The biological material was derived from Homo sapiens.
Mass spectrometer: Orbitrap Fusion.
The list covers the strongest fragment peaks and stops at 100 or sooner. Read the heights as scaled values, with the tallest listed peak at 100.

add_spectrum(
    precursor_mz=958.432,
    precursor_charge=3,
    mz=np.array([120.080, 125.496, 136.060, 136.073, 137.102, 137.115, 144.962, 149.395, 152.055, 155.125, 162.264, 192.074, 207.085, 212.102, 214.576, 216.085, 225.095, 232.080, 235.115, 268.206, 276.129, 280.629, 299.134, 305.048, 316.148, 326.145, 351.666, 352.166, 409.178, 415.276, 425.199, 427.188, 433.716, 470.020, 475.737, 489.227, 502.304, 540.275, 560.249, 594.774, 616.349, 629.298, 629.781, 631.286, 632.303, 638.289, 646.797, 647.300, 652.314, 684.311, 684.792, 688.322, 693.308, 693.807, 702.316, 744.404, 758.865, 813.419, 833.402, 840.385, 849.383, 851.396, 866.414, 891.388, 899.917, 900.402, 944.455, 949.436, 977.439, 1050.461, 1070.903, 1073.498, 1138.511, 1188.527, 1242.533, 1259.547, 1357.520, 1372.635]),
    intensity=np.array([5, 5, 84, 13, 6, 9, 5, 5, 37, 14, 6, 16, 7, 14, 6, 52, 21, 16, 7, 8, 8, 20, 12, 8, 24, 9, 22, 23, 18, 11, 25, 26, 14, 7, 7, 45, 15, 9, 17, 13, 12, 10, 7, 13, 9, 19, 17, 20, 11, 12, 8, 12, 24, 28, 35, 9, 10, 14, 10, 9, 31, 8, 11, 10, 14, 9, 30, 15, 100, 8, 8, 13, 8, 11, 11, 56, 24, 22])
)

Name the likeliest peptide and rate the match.
HSTPHAAFQPNSQIGEEMS[+79.9663]QNSFIK[+8.0142]
Reliability: high
Alternative assignments: none found

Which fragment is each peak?
977.439 [b9+], 1259.547 [y11-H3PO4+], 489.227 [b9++], 702.316 [b7+], 849.383 [b8+], 944.455 [y8-H3PO4+], 693.807 [b13-NH3++], 427.188 [int QPNS], 425.199 [b8++], 1357.520 [y11+], 316.148 [b6++], 693.308 [b13-H2O++], 351.666 [b7++], 1372.635 [y12-H3PO4+], 225.095 [b2+], 280.629 [b5++], 638.289 [b12++], 560.249 [b5+], 502.304 [y4+], 155.125 [y1+], 212.102 [b4++], 813.419 [y7-H3PO4+], 899.917 [y16-H3PO4++], 1073.498 [y9-H3PO4+], 594.774 [b11++], 631.286 [b6+], 299.134 [int PNS], 616.349 [y5+], 684.311 [b7-H2O+], 652.314 [int PHAAFQ], 415.276 [y3+], 1188.527 [b11+], 758.865 [b14++], 629.298 [b12-H2O++], 891.388 [y15-H2O++], 744.404 [y6+], 900.402 [y15++], 540.275 [int PNSQI], 326.145 [b3+], 137.115 [y1-H2O+], 851.396 [y15-H3PO4++], 276.129 [int FQ], 268.206 [y2+], 629.781 [b12-NH3++], 235.115 [int PH], 207.085 [b2-H2O+], 120.080 [imm F]

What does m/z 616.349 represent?
The signal at m/z 616.349 corresponds to y5+, namely the last 5 residues (NSFIK), charge 1+.

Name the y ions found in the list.
y1, y2, y3, y4, y5, y6, y11 and y15.

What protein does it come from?
Apoptotic chromatin condensation inducer in the nucleus (ACIN1, Q9UKV3), residues 114 to 138.